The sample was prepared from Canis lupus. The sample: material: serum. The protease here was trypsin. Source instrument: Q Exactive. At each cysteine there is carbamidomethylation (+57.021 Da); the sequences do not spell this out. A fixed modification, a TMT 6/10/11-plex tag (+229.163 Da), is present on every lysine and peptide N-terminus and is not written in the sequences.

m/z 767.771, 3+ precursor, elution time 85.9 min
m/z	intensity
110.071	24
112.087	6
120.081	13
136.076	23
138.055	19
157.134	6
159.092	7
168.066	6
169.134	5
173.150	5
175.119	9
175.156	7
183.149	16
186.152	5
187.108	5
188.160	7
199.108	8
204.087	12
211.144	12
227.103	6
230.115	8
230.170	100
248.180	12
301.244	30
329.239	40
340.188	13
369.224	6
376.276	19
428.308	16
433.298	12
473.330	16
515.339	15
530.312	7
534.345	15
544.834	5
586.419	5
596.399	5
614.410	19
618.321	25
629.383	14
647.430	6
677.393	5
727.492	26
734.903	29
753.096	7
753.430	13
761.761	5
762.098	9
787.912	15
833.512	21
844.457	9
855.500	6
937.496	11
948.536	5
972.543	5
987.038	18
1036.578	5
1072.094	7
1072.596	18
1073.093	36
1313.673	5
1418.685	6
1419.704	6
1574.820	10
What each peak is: none
Likeliest peptide: unknown
Neutral mass: 2300.291 Da